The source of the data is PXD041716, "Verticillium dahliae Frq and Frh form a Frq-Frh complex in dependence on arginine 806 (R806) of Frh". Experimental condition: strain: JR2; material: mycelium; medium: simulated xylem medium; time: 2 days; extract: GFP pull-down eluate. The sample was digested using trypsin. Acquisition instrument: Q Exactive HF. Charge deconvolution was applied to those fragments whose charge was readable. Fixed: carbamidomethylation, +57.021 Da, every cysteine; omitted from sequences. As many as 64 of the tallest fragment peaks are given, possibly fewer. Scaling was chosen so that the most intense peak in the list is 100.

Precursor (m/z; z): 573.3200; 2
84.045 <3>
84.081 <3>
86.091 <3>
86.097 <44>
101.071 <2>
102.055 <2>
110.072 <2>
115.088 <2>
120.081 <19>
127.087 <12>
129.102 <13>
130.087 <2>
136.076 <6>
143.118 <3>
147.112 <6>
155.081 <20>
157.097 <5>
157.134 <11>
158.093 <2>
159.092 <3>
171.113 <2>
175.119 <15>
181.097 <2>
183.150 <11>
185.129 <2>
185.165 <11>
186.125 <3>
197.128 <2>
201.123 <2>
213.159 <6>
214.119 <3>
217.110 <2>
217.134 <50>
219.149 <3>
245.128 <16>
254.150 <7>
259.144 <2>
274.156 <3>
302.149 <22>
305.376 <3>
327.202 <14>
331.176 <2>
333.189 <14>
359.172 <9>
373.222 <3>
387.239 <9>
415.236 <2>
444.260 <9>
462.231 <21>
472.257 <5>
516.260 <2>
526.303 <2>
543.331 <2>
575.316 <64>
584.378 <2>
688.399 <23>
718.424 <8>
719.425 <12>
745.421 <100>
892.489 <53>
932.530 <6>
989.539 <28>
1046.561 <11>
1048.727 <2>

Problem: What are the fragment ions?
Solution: 745.421 y7; 575.316 y5; 892.489 y8; 217.134 internal PF-CO; 86.097 immonium L/I; 989.539 y9; 688.399 y6; 302.149 internal GPF; 462.231 y4; 155.081 internal GP; 120.081 immonium F; 245.128 internal PF; 175.119 y1; 333.189 y3; 129.102 a2; 127.087 internal GP-CO; 1046.561 y10; 359.172 internal GPFG; 254.150 b3; 157.097 b2; 143.118 internal GI-CO; 84.045 immonium E-H2O; 415.236 internal PFGI; 171.113 internal GI; 102.055 immonium E; 158.093 y1-NH3

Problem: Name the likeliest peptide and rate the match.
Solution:
1. VGPFGILESAR (firm)

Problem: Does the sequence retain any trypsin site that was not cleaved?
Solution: Zero.

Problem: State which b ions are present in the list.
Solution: b2 and b3.

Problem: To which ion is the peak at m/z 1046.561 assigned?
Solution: The peak at m/z 1046.561 belongs to y10, i.e. the last 10 residues (GPFGILESAR), charge 1+.

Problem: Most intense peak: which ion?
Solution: The ion at m/z 745.421 is y7, corresponding to the last 7 residues (GILESAR), charge 1+.